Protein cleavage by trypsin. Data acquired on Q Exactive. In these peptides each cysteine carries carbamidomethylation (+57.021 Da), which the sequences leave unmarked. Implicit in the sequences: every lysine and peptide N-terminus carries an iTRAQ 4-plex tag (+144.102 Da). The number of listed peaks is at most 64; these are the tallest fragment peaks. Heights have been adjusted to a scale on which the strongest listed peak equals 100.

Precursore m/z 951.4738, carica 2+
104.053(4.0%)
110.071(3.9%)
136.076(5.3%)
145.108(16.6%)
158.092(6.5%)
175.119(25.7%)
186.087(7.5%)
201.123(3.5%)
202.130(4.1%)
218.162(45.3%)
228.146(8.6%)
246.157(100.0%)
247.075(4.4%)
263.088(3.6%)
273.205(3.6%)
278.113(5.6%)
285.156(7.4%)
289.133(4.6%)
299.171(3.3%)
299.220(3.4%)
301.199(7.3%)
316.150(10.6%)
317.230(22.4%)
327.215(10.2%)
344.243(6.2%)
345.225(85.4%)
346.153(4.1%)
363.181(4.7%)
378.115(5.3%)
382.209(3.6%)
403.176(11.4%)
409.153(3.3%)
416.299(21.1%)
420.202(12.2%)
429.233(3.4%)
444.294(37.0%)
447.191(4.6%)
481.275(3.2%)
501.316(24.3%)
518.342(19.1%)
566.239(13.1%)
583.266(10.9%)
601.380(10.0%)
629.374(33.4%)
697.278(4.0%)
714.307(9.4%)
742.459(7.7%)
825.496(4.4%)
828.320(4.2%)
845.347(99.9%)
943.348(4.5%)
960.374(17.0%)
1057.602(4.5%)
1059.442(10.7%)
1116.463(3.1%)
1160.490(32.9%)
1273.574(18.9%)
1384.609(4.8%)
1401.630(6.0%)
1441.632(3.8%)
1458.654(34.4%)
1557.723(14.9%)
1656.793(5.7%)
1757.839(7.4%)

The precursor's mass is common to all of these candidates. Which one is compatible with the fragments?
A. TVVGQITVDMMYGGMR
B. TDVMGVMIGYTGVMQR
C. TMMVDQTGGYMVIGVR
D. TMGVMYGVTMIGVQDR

It's A: TVVGQITVDMMYGGMR.

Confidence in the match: 0.99
Assigned peaks: immonium M (104.053) | immonium Y (136.076) | whole tag (145.108) | y1-NH3 (158.092) | y1 (175.119) | internal-GQ (186.087) | internal-TV (201.123) | a1 (218.162) | b1 (246.157) | internal-DM (247.075) | internal-MM (263.088) | internal-YGG (278.113) | internal-VGQ (285.156) | y2-NH3 (289.133) | internal-GQI (299.171) | internal-TVD (316.150) | a2 (317.230) | b2-H2O (327.215) | b2 (345.225) | y3-NH3 (346.153) | y3 (363.181) | internal-DMM (378.115) | y4-NH3 (403.176) | internal-MYGG (409.153) | a3 (416.299) | y4 (420.202) | internal-ITVD (429.233) | b3 (444.294) | internal-TVDM (447.191) | b4 (501.316) | y5-NH3 (566.239) | y5 (583.266) | a5 (601.380) | b5 (629.374) | y6-NH3 (697.278) | y6 (714.307) | b6 (742.459) | b7-H2O (825.496) | y7-NH3 (828.320) | y7 (845.347) | y8-NH3 (943.348) | y8 (960.374) | b9 (1057.602) | y9 (1059.442) | y10 (1160.490) | y11 (1273.574) | y12-NH3 (1384.609) | y12 (1401.630) | y13-NH3 (1441.632) | y13 (1458.654) | y14 (1557.723) | y15 (1656.793)